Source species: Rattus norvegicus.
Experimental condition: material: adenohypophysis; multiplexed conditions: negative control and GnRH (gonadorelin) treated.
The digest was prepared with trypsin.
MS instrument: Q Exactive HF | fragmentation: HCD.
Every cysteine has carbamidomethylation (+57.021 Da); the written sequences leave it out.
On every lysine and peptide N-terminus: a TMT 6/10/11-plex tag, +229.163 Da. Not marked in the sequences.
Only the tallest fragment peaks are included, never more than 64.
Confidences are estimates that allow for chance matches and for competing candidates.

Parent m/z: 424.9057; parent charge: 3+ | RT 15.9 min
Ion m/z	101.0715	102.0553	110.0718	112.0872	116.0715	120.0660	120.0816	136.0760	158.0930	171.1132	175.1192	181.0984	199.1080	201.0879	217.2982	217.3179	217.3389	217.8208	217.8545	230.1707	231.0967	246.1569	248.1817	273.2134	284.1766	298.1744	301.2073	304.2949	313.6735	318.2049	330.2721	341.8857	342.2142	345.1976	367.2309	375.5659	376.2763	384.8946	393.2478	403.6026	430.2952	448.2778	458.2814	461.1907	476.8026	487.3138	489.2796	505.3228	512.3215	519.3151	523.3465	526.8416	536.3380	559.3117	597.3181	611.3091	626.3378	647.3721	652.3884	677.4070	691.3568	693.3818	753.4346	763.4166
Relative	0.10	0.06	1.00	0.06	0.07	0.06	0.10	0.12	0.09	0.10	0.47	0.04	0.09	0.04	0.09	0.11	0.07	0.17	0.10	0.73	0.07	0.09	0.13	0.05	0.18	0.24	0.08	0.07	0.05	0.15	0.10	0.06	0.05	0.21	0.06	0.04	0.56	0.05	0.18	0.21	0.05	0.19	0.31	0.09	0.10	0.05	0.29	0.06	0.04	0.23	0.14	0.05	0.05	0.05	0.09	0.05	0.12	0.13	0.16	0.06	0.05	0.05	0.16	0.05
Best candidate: AFAQHSNLR
Assignment confidence: 99%
PTMs: only the fixed ones; Formula: C53[13C]4H90N17[15N]O15; Monoisotopic mass: 1271.6938 Da; Intensity explained: 41%; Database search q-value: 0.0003; From protein: Zinc finger protein 933 (Zfp933, A0A0G2K4R3); Taxon: Rattus norvegicus; Neutral mass: 1271.695 Da
Fragment matches: 101.0715 Imm-Q; 110.0718 Imm-H; 112.0872 Imm-R-NH3; 120.0816 Imm-F; 158.0930 y1-NH3; 175.1192 y1; 230.1707 cleaved tag; 273.2134 a1; 301.2073 b1; 313.6735 y5^2+; 448.2778 b2; 489.2796 y4; 519.3151 b3; 626.3378 y5; 647.3721 b4